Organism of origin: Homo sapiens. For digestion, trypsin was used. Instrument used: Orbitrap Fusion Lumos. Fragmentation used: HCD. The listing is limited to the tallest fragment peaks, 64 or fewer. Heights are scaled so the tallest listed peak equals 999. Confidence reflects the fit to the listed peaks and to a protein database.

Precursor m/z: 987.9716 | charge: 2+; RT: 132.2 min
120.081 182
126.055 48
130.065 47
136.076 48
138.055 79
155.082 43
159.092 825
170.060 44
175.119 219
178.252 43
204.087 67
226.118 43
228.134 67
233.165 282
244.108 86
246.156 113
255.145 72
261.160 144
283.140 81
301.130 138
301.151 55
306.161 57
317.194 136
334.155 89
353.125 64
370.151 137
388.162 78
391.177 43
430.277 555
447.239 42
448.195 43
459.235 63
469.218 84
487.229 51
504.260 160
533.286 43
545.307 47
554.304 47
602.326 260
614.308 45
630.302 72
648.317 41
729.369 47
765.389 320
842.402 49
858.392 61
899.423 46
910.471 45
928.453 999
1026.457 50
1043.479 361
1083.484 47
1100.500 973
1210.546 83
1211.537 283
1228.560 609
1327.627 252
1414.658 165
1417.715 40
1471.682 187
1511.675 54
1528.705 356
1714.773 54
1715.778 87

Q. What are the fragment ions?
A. 175.119 (y1), 246.156 (y2), 317.194 (y3), 430.277 (y4), 545.307 (y5), 602.326 (y6), 765.389 (y7), 928.453 (y8), 1043.479 (y9), 1100.500 (y10), 1228.560 (y11), 1327.627 (y12), 1414.658 (y13), 1471.682 (y14), 1528.705 (y15), 1714.773 (y16), 261.160 (b2), 447.239 (b3), 504.260 (b4), 648.317 (b6), 1210.546 (b11), 1026.457 (y9-NH3), 1083.484 (y10-NH3), 1211.537 (y11-NH3), 1511.675 (y15-NH3), 630.302 (b6-H2O), 729.369 (b7-H2O), 233.165 (a2), 228.134 (internal-VQ), 244.108 (internal-WG), 301.130 (internal-WGG), 301.151 (internal-GGSV), 306.161 (internal-FW-CO), 334.155 (internal-FW), 388.162 (internal-WGGS), 391.177 (internal-FWG), 448.195 (internal-FWGG), 120.081 (imm. F), 136.076 (imm. Y), 159.092 (imm. W), 1715.778 (y16 isotope)

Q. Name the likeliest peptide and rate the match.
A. LFWGGSVQGDYYGDLAAR - confident, 99%

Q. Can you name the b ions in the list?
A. b2, b3, b4, b6 and b11.